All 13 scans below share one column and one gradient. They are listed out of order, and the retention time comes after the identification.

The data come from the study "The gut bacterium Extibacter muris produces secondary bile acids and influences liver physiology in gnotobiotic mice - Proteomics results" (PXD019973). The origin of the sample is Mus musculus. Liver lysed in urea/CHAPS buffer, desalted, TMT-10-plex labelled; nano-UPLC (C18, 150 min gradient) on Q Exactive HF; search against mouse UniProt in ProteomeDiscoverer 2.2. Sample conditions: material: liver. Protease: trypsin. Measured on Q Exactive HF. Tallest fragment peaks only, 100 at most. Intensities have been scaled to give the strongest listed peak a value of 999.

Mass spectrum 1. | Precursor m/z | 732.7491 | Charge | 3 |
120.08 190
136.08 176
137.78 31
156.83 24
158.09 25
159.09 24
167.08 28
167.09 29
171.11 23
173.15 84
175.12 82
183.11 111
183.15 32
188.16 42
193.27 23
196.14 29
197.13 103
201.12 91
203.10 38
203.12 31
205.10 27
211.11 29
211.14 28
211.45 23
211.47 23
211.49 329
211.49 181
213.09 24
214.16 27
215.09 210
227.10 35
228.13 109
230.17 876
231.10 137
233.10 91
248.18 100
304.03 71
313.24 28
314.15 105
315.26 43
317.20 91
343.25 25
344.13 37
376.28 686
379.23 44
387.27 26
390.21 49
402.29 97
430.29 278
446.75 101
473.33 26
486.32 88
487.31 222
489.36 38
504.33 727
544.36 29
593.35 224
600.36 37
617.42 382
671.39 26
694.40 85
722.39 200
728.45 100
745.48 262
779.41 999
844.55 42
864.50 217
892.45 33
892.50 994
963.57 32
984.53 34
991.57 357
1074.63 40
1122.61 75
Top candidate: (tmt)-SLYEGLVMTEVQIQK(tmt) (99%)
Peak assignments: {"b5": 779.41, "b6": 892.50, "cleaved tag": 230.17, "y2": 504.33, "y1": 376.28, "y3": 617.42, "b7": 991.57, "b2": 430.29, "y4": 745.48, "b3": 593.35, "y2-NH3": 487.31, "a6": 864.50, "int(MT-H2O)": 215.09, "b4": 722.39, "immonium Y": 136.08, "int(TE)": 231.10, "int(VQ)": 228.13, "y4-NH3": 728.45, "a2": 402.29, "int(MT)": 233.10, "b1": 317.20, "y2-H2O": 486.32, "a4": 694.40, "b8": 1122.61, "y5": 844.55, "y7": 1074.63, "int(TE-CO)": 203.10, "a7": 963.57, "int(MT-CO)": 205.10, "int(TE-H2O)": 213.09, "int(GL)": 171.11}
RT: 95.5 min

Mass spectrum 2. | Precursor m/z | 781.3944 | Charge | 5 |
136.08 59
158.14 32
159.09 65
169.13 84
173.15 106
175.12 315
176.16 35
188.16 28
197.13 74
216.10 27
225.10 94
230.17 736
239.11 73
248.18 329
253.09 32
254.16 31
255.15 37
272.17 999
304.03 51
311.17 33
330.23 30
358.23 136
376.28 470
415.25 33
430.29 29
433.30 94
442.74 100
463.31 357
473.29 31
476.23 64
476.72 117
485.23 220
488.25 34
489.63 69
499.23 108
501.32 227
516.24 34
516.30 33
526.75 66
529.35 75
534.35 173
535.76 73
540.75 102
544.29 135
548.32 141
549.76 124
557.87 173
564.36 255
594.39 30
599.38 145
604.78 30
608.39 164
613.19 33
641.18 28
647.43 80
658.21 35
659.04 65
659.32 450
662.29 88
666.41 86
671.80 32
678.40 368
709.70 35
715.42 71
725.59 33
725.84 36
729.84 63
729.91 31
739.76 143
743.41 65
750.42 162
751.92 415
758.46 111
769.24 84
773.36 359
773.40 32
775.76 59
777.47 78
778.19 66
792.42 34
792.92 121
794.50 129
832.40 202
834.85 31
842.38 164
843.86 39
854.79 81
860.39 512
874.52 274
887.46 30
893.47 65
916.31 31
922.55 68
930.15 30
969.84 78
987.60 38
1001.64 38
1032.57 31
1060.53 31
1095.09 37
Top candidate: (tmt)-QGEDNSHTQDTEDLEK(tmt)DTREELPVNTSK(tmt) (99%)
Peak assignments: {"cleaved tag": 230.17, "b6": 860.39, "y1": 376.28, "b4": 659.32, "y11^2": 751.92, "y4": 678.40, "b5": 773.36, "y2": 463.31, "y6": 874.52, "y3": 564.36, "a6": 832.40, "b6-H2O": 842.38, "y15^3": 739.76, "b1": 358.23, "b3": 544.29, "b8^2": 549.76, "b7^2": 499.23, "b8-H2O^2": 540.75, "int(SH)": 225.10, "b10-H2O^2": 662.29, "int(PV-CO)": 169.13, "y18^3": 854.79, "y5": 777.47, "int(PV)": 197.13, "int(HT)": 239.11, "int(DLEK(tmt))": 715.42, "y11-NH3^2": 743.41, "y13^3": 659.04, "b13^2": 843.86, "y7": 987.60, "int(TREE)": 516.24, "int(PVN)": 311.17, "b2": 415.25, "a3": 516.30, "b13-H2O^2": 834.85, "int(K(tmt)D)": 473.29, "b9-H2O^2": 604.78, "a1": 330.23, "int(NT)": 216.10}
RT: 55.5 min

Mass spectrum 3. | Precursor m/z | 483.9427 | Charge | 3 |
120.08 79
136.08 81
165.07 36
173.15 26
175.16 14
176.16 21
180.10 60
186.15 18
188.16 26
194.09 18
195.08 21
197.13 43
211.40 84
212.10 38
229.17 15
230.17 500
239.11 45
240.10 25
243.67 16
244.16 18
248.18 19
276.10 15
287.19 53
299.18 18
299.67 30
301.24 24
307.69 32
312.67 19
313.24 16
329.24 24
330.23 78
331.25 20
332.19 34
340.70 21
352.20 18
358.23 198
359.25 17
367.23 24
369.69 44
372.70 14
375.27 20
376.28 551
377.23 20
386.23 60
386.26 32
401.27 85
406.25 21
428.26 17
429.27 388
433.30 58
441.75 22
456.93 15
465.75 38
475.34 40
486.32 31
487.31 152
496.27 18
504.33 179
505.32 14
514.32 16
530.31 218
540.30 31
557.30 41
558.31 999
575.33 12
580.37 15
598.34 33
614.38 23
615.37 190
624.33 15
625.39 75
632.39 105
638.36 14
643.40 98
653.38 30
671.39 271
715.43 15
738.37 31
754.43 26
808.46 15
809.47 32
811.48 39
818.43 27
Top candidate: (tmt)-GAAELM(ox)QQK(tmt) (99%)
Peak assignments: {"b4": 558.31, "y1": 376.28, "cleaved tag": 230.17, "b3": 429.27, "b5": 671.39, "a4": 530.31, "b2": 358.23, "y3-NH3": 615.37, "y2": 504.33, "y2-NH3": 487.31, "y3": 632.39, "a5": 643.40, "a3": 401.27, "a2": 330.23, "b1": 287.19, "b4-H2O": 540.30, "y2-H2O": 486.32, "b5-H2O": 653.38, "b6": 818.43, "b6-CH4SO": 754.43, "y3-H2O": 614.38, "y2-NH3^2": 244.16, "y1-NH3": 359.25, "int(M(ox)Q)": 276.10, "y4-CH4SO": 715.43}
RT: 40.2 min

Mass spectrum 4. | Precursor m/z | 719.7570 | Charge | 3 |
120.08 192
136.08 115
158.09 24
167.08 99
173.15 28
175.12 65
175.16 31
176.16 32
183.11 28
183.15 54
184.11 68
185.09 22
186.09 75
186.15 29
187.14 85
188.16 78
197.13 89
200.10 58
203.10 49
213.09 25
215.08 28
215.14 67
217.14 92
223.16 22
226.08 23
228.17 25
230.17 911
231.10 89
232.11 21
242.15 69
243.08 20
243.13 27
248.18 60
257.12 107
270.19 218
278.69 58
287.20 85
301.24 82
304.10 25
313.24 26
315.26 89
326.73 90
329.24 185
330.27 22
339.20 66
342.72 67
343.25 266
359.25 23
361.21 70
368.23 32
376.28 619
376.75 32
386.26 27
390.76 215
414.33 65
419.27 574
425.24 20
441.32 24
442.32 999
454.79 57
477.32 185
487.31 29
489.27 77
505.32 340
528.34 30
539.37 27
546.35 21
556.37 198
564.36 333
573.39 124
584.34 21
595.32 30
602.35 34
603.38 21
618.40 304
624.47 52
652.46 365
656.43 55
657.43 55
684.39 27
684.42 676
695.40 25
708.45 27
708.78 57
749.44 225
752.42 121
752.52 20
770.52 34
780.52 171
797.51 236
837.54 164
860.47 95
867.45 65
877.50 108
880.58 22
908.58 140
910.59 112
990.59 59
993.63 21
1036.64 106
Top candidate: (tmt)-IVPLQGAQMLQMLEK(tmt) (99%)
Peak assignments: {"b2": 442.32, "cleaved tag": 230.17, "y1": 376.28, "b4": 652.46, "y2": 505.32, "y3": 618.40, "b1": 343.25, "y4": 749.44, "b5": 780.52, "b6": 837.54, "b7": 908.58, "y5": 877.50, "int(QGA)": 257.12, "b8": 1036.64, "y5-NH3": 860.47, "a1": 315.26, "int(PLQ)": 339.20, "a2": 414.33, "y6": 990.59, "a4": 624.47, "int(PLQGAQ)": 595.32, "y2-H2O": 487.31, "b3": 539.37, "y1-NH3": 359.25, "a7": 880.58, "a5": 752.52}
RT: 107.5 min

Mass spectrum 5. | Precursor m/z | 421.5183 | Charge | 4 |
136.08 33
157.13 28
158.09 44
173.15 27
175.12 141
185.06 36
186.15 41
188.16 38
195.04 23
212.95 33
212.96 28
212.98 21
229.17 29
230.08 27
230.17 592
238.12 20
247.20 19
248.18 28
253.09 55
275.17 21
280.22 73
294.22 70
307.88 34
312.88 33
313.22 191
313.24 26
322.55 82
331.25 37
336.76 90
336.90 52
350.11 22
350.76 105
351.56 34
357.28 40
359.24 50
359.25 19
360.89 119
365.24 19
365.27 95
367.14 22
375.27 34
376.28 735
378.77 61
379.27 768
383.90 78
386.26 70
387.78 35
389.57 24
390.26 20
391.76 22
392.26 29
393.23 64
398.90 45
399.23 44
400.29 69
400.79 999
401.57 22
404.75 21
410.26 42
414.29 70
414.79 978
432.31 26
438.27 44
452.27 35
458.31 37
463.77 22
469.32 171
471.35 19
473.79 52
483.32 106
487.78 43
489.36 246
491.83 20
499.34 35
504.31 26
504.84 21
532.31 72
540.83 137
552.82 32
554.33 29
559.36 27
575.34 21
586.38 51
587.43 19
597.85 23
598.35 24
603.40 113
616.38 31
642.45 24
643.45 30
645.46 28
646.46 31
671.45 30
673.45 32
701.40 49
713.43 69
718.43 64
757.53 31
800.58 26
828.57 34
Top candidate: (tmt)-K(tmt)LGAHDNLK(tmt) (99%)
Peak assignments: {"b4^2": 414.79, "b3^2": 379.27, "y1": 376.28, "cleaved tag": 230.17, "y2": 489.36, "b6^2": 540.83, "b6^3": 360.89, "y3": 603.40, "b5^2": 483.32, "b2^2": 350.76, "b5^3": 322.55, "b1^2": 294.22, "y4": 718.43, "int(HD)": 253.09, "y3-NH3": 586.38, "y4-NH3": 701.40, "b7^3": 398.90, "b4": 828.57, "b3": 757.53, "int(DN)": 230.08, "a4": 800.58, "b7^2": 597.85, "int(HDN)": 367.14, "y2-H2O": 471.35, "b1": 587.43, "y1-NH3": 359.25}
RT: 38.3 min

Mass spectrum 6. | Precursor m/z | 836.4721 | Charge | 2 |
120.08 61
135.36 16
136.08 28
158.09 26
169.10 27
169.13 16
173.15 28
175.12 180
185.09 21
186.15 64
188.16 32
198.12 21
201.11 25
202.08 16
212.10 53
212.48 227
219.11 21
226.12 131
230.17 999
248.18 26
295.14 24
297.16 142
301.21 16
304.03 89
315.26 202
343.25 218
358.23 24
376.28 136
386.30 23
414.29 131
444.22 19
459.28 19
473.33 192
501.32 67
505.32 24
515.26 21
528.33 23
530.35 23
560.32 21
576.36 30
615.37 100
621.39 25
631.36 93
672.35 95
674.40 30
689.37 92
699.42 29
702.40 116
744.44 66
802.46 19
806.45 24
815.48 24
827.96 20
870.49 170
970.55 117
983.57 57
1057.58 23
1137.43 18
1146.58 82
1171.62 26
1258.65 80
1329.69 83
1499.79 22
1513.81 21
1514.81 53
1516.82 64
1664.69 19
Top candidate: (tmt)-LASNSPALPQAFAR (99%)
Peak assignments: {"cleaved tag": 230.17, "b1": 343.25, "a1": 315.26, "a3": 473.33, "y1": 175.12, "b7": 870.49, "int(PQA)": 297.16, "int(PQ)": 226.12, "b2": 414.29, "y9": 970.55, "b5": 702.40, "b4": 615.37, "y6-NH3": 672.35, "y6": 689.37, "y13": 1329.69, "y12": 1258.65, "b3": 501.32, "immonium F": 120.08, "b8": 983.57, "a5": 674.40, "int(PA)": 169.10, "y1-NH3": 158.09, "y11": 1171.62, "a2": 386.30, "y10": 1057.58, "int(SP)": 185.09, "int(AF)": 219.11, "int(PQ-CO)": 198.12, "int(PQAFA)": 515.26, "parent-NH3^2": 827.96, "y7": 802.46, "int(PQAF)": 444.22, "int(SN)": 202.08}
RT: 69.8 min

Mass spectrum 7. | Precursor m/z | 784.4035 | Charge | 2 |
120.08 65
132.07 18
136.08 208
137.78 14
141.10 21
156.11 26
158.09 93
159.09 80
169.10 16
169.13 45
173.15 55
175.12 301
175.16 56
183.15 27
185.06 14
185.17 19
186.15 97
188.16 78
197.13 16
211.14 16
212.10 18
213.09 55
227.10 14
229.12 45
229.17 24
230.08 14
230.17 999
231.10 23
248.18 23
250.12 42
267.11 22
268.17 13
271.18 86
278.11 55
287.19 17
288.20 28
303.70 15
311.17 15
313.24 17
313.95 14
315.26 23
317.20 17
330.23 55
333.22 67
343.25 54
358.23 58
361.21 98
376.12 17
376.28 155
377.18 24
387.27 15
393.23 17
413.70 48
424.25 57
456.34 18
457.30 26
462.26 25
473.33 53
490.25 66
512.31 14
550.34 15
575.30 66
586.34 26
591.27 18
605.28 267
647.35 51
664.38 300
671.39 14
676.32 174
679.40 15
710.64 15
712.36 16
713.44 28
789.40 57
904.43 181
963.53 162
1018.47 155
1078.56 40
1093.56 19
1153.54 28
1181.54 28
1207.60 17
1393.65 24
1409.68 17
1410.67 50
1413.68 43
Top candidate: (tmt)-MEDALDNYVIR (99%)
Peak assignments: {"cleaved tag": 230.17, "y1": 175.12, "y5": 664.38, "b3": 605.28, "immonium Y": 136.08, "b6": 904.43, "b4": 676.32, "y8": 963.53, "b7": 1018.47, "b1": 361.21, "y1-NH3": 158.09, "y2-NH3": 271.18, "a1": 333.22, "b2": 490.25, "b5": 789.40, "int(NY)": 278.11, "y5-NH3": 647.35, "int(LD)": 229.12, "int(NY-CO)": 250.12, "y9": 1078.56, "y2": 288.20, "a8": 1153.54, "b8": 1181.54, "a2": 462.26, "int(NYV)": 377.18, "y10": 1207.60, "y4": 550.34, "y3": 387.27, "int(DN)": 230.08}
RT: 80.1 min

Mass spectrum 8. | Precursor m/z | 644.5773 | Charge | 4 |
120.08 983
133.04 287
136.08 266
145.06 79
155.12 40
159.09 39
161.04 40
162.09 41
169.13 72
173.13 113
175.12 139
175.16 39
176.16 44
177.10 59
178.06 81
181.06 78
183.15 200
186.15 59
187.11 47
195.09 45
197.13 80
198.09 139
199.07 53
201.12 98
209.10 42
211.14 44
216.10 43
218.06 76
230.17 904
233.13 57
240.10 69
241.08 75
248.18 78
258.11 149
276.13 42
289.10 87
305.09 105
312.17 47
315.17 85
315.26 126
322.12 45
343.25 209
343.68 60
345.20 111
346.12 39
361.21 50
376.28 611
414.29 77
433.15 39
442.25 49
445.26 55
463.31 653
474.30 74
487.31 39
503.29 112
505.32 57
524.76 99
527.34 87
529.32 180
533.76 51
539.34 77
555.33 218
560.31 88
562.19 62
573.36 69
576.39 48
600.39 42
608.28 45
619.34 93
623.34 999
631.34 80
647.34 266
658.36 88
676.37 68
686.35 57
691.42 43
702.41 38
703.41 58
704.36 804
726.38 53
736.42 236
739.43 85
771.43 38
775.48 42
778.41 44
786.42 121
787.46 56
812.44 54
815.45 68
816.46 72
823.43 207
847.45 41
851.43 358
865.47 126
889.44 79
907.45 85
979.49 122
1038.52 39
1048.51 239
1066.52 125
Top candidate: (tmt)-LC(cam)GSGFQSIVSGC(cam)QEIC(cam)SK(tmt) (90%)
Peak assignments: {"y3": 623.34, "immonium F": 120.08, "cleaved tag": 230.17, "b5": 704.36, "y2": 463.31, "y1": 376.28, "b6": 851.43, "immonium C(cam)": 133.04, "b4": 647.34, "b8-H2O": 1048.51, "y4": 736.42, "b1": 343.25, "a6": 823.43, "int(QE)": 258.11, "int(QS-H2O)": 198.09, "a1": 315.26, "y5": 865.47, "b8": 1066.52, "b7": 979.49, "int(SI-CO)": 173.13, "b2": 503.29, "int(C(cam)GS)": 305.09, "int(SI)": 201.12, "a4": 619.34, "b3": 560.31, "int(C(cam)Q)": 289.10, "int(GS)": 145.06, "int(C(cam)G)": 218.06, "int(QE-H2O)": 240.10, "a5": 676.37, "b5-H2O": 686.35, "int(VS)": 187.11, "y3^2": 312.17, "int(QS)": 216.10, "int(FQ)": 276.13, "y5-H2O": 847.45, "int(GC(cam)Q)": 346.12, "a8": 1038.52, "int(SGC(cam)Q)": 433.15}
RT: 81.6 min

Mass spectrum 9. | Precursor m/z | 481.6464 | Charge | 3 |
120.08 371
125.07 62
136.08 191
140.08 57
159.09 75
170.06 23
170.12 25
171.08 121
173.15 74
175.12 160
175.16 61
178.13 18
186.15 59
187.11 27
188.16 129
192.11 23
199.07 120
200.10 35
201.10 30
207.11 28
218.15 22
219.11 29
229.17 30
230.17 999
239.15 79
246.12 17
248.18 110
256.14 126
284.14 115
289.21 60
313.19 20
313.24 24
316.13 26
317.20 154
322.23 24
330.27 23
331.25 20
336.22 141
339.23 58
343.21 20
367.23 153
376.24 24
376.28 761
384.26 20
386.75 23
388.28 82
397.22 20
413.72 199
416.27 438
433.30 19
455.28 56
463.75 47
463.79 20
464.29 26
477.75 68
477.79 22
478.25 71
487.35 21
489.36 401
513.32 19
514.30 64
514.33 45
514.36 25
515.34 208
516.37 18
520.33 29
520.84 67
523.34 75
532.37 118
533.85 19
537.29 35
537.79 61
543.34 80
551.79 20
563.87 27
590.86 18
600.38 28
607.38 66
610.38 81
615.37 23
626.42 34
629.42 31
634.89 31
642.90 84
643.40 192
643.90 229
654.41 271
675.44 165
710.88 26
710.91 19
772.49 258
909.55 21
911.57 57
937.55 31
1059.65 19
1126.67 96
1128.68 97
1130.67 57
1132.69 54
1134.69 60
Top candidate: (tmt)-SVVRPWIK(tmt) (99%)
Peak assignments: {"cleaved tag": 230.17, "y1": 376.28, "b2": 416.27, "y2": 489.36, "b4-NH3": 654.41, "y4": 772.49, "b3": 515.34, "y3": 675.44, "b1": 317.20, "b4^2": 336.22, "a2": 388.28, "immonium W": 159.09, "a1": 289.21, "y5-NH3": 911.57, "y6^2": 514.33, "b6-NH3": 937.55, "y7^2": 563.87, "b5-NH3^2": 376.24, "y4^2": 386.75, "b6^2": 477.79, "a3": 487.35, "int(PWI)": 397.22}
RT: 57.0 min

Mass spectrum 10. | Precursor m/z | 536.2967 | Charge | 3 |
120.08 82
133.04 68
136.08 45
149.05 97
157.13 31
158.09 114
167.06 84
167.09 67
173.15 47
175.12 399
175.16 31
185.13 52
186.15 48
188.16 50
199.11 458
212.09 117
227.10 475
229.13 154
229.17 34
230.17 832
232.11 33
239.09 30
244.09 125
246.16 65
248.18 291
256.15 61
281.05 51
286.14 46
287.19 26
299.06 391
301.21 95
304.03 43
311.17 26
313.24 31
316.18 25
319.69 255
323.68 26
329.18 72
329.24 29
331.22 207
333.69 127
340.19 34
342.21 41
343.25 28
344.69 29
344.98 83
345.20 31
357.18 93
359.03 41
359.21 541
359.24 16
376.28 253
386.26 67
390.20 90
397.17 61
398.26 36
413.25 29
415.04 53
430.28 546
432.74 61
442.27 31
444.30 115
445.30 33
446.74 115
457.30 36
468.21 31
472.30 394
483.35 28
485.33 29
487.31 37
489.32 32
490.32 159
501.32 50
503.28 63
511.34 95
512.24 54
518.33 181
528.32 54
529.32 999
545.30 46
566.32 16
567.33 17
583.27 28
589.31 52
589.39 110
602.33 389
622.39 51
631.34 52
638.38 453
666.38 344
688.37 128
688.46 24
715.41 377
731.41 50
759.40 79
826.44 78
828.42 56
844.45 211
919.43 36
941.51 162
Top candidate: (tmt)-ELGHPEIGDAIAR (99%)
Peak assignments: {"b3": 529.32, "cleaved tag": 230.17, "y4": 430.28, "b1": 359.21, "int(PE)": 227.10, "int(PE-CO)": 199.11, "a4": 638.38, "y1": 175.12, "b2": 472.30, "y6": 602.33, "y7": 715.41, "b4": 666.38, "y8": 844.45, "a1": 331.22, "y9": 941.51, "y2-NH3": 229.13, "b4^2": 333.69, "int(GDA)": 244.09, "a2": 444.30, "b6^2": 446.74, "y1-NH3": 158.09, "int(IGDA)": 357.18, "y8-H2O": 826.44, "y2": 246.16, "b7^2": 503.28, "int(PEIGD)": 512.24, "b9^2": 589.31, "int(AI)": 185.13, "a3": 501.32, "y5": 545.30, "int(IGD)": 286.14, "y3-NH3": 342.21, "int(PEI)": 340.19, "int(AI-CO)": 157.13, "y4-NH3": 413.25, "int(PEIGDA)": 583.27, "y3": 359.24}
RT: 52.9 min

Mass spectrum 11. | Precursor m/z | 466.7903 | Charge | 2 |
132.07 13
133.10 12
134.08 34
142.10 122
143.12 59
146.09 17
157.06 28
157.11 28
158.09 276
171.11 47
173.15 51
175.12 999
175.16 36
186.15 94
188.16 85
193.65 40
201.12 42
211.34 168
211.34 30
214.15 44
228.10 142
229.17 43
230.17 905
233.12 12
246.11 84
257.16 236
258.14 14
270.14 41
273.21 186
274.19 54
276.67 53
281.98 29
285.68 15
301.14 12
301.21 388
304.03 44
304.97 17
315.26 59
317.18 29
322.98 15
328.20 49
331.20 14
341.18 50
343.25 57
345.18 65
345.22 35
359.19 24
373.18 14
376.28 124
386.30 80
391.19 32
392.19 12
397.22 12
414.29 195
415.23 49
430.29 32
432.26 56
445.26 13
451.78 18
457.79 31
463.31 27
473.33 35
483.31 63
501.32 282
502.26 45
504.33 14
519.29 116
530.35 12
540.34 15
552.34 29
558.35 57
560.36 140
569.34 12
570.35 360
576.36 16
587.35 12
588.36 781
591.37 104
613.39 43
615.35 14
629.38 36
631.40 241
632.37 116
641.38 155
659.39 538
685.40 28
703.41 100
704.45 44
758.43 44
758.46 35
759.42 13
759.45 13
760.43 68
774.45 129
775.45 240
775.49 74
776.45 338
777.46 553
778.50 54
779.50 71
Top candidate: (tmt)-AISSAVR (99%)
Peak assignments: {"y1": 175.12, "cleaved tag": 230.17, "b4": 588.36, "b5": 659.39, "b1": 301.21, "b4-H2O": 570.35, "b3": 501.32, "y1-NH3": 158.09, "a5": 631.40, "y2-NH3": 257.16, "b2": 414.29, "a1": 273.21, "b5-H2O": 641.38, "int(SSA-H2O)": 228.10, "a4": 560.36, "y5": 519.29, "y6": 632.37, "int(SSA)": 246.11, "a2": 386.30, "int(SSAV)": 345.18, "b3-H2O": 483.31, "int(AV-CO)": 143.12, "y4": 432.26, "y2": 274.19, "y3-NH3": 328.20, "y4-NH3": 415.23, "int(AV)": 171.11, "y5-NH3": 502.26, "int(IS)": 201.12, "b6": 758.46, "a3": 473.33, "y3": 345.22, "parent-H2O^2": 457.79, "y1-H2O": 157.11, "int(ISSA)": 359.19, "y6-NH3": 615.35, "int(SAV)": 258.14}
RT: 31.8 min

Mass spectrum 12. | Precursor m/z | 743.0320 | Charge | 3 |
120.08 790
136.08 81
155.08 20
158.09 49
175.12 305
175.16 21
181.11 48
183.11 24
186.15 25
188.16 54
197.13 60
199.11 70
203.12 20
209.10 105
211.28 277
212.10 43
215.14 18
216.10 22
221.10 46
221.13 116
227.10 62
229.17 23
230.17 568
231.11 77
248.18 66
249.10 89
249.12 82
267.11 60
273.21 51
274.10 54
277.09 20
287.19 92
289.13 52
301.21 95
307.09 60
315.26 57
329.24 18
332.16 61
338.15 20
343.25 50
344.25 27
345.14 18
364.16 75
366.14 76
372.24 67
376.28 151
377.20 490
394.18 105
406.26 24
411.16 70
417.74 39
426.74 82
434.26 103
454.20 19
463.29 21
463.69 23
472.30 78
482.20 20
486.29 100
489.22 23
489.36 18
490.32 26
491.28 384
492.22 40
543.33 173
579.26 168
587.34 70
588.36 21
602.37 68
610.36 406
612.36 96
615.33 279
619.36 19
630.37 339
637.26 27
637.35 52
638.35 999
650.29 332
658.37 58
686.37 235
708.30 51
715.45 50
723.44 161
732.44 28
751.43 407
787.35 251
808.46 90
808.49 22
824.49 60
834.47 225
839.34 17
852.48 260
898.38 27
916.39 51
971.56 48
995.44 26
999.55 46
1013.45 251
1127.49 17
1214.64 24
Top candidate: (tmt)-GFGFITFTNPEHASDAMR (99%)
Peak assignments: {"b4": 638.35, "immonium F": 120.08, "cleaved tag": 230.17, "y3": 377.20, "b5": 751.43, "a4": 610.36, "b3": 491.28, "y6": 650.29, "y1": 175.12, "b6": 852.48, "y7": 787.35, "y9": 1013.45, "b6-H2O": 834.47, "y5": 579.26, "a5": 723.44, "int(TF-CO)": 221.13, "int(HA)": 209.10, "y7^2": 394.18, "b2": 434.26, "b1": 287.19, "int(EH-H2O)": 249.10, "int(TF)": 249.12, "int(TF-H2O)": 231.11, "int(PEH)": 364.16, "int(HASD)": 411.16, "int(PE-CO)": 199.11, "int(PE)": 227.10, "int(IT-H2O)": 197.13, "int(EH)": 267.11, "a6": 824.49, "int(ASD)": 274.10, "y2-NH3": 289.13, "y8": 916.39, "y1-NH3": 158.09, "int(HA-CO)": 181.11, "a7": 971.56, "b7": 999.55, "int(NP)": 212.10, "y4": 492.22, "int(PEHASD)": 637.26, "y8-H2O": 898.38, "y9-H2O": 995.44, "a2": 406.26, "b9": 1214.64, "int(TN)": 216.10, "a3": 463.29, "int(EHA)": 338.15, "int(ASDA)": 345.14, "int(IT)": 215.14, "y10": 1127.49}
RT: 83.0 min

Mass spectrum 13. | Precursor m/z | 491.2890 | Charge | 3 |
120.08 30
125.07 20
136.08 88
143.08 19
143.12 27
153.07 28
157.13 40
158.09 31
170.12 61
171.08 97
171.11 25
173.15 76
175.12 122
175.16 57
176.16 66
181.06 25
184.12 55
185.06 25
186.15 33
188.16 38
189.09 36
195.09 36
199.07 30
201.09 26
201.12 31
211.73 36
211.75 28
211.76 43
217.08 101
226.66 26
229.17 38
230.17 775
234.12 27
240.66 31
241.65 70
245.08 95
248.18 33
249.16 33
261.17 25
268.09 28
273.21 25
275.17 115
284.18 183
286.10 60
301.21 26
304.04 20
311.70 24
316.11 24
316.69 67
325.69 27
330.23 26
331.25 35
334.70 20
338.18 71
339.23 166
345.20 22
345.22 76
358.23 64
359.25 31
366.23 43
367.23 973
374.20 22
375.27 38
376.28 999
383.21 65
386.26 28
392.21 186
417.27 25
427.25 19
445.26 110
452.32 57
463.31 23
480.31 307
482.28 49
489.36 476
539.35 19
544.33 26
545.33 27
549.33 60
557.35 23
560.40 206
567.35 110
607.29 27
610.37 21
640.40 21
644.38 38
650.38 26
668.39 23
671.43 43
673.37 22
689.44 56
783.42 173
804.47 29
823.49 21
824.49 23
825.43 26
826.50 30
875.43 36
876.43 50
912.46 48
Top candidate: (tmt)-HISTDEALK(tmt) (99%)
Peak assignments: {"y1": 376.28, "b1": 367.23, "cleaved tag": 230.17, "y2": 489.36, "b2": 480.31, "y3": 560.40, "b5^2": 392.21, "b3^2": 284.18, "b5": 783.42, "a1": 339.23, "b3-H2O^2": 275.17, "b3": 567.35, "int(TD)": 217.08, "int(ST-H2O)": 171.08, "int(DE)": 245.08, "y4^2": 345.22, "b5-H2O^2": 383.21, "b3-H2O": 549.33, "a2": 452.32, "y4": 689.44, "b1^2": 184.12, "b6": 912.46, "y4-H2O": 671.43, "int(ST)": 189.09, "b2^2": 240.66, "int(IS)": 201.12, "y1-NH3": 359.25, "int(TD-H2O)": 199.07, "y5": 804.47, "b4-H2O^2": 325.69, "int(EA)": 201.09, "b4-H2O": 650.38, "int(DEA)": 316.11, "b4": 668.39, "a4": 640.40, "b4^2": 334.70, "a3": 539.35}
Probable co-eluting peptide: (tmt)-QSVESDIHGLR (3+, m/z 490.60): y1 175.12, b2 445.26, y4 482.28, b3 544.33, b4 673.37, b6 875.43
RT: 42.9 min